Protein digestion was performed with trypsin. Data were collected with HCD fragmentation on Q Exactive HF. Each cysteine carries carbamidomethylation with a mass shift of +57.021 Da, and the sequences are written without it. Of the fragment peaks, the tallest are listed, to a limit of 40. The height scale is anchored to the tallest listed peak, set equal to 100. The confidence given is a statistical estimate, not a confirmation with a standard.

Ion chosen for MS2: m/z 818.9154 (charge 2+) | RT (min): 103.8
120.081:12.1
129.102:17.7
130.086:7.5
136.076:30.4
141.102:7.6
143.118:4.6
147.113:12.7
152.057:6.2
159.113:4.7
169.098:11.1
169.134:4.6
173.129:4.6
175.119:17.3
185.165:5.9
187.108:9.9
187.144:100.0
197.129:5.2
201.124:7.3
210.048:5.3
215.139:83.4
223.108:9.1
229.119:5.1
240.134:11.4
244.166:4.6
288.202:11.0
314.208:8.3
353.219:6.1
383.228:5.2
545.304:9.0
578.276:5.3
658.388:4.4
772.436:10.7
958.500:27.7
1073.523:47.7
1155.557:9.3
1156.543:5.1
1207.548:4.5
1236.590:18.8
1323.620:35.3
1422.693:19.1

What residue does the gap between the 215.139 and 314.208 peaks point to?
The residue mass of valine (V) is 99.068, which matches the gap of 99.069.

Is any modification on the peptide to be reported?
Yes, report deamidation on N6.

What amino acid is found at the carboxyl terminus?
Arginine [R].

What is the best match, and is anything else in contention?
  TIVSYN[Deamidated]GENLQELR: 99%

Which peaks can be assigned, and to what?
136.076 = Y immonium | 159.113 = int(VS-CO) | 169.098 = int(VS-H2O) | 175.119 = y1 | 187.108 = int(VS) | 187.144 = a2 | 197.129 = b2-H2O | 215.139 = b2 | 288.202 = y2 | 314.208 = b3 | 383.228 = b4-H2O | 545.304 = y4 | 658.388 = y5 | 772.436 = y6 | 958.500 = y8 | 1073.523 = y9 | 1236.590 = y10 | 1323.620 = y11 | 1422.693 = y12

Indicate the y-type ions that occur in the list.
y1, y2, y4, y5, y6, y8, y9, y10, y11 and y12.

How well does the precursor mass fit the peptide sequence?
Computed m/z 818.9125, giving +3.6 ppm error.